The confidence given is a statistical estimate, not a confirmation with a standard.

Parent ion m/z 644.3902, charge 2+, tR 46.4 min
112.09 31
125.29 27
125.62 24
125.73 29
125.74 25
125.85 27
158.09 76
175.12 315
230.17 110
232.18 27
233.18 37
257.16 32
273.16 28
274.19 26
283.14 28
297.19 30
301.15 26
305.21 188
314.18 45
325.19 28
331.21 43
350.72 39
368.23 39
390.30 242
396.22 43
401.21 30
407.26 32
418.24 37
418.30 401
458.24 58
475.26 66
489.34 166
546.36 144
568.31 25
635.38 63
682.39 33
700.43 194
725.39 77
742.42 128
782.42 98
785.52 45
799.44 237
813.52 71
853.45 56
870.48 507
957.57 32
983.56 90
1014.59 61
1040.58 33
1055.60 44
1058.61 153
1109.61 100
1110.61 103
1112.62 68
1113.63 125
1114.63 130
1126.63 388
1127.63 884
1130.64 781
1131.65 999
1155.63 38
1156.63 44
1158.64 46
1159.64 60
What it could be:
#1 (tmtpro)-IAGPGLGSGVR: confident
Modified residues: a TMTpro tag on the N-terminus
Molecular formula: C50[13C]7H99N15[15N]2O16
Monoisotopic mass: 1286.7631 Da
Mass error: +2.1 ppm
Protein match: Filamin-B (FLNB, O75369)
Organism: Homo sapiens
Precursor neutral mass: 1286.766 Da
Stretches of unproven order: P4-G5
Interpreted peaks: 870.48 y(10), 418.30 b(1), 175.12 y(1), 390.30 a(1), 799.44 y(9), 700.43 b(5), 305.21 tag ion, 489.34 b(2), 546.36 b(3), 742.42 y(8), 782.42 y(9)-NH3, 725.39 y(8)-NH3, 158.09 y(1)-NH3, 813.52 b(6), 475.26 y(5), 635.38 prec-H2O++, 1014.59 b(9), 458.24 y(5)-NH3, 853.45 y(10)-NH3, 314.18 y(3)-NH3, 785.52 a(6), 331.21 y(3), 418.24 y(4), 257.16 y(2)-NH3, 957.57 b(8), 112.09 immonium R-NH3, 401.21 y(4)-NH3, 283.14 int. AGPG, 325.19 int. GPGL, 301.15 int. GSGV, 274.19 y(2)

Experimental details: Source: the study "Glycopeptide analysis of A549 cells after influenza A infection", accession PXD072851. Cells lysed in strong lysis buffer, trypsin digestion, TMT labelling, glycopeptide enrichment with phenylboronic acid beads (glyco proteome), off-line pre-fractionation, nano-LC-MS/MS on Orbitrap (Q Exactive Plus / Exploris 480). Conditions of this sample: organism: Homo sapiens; influenza A virus; strain: A549; material: cells; fraction: F14. The proteins were cleaved with trypsin. Fragmentation used: HCD.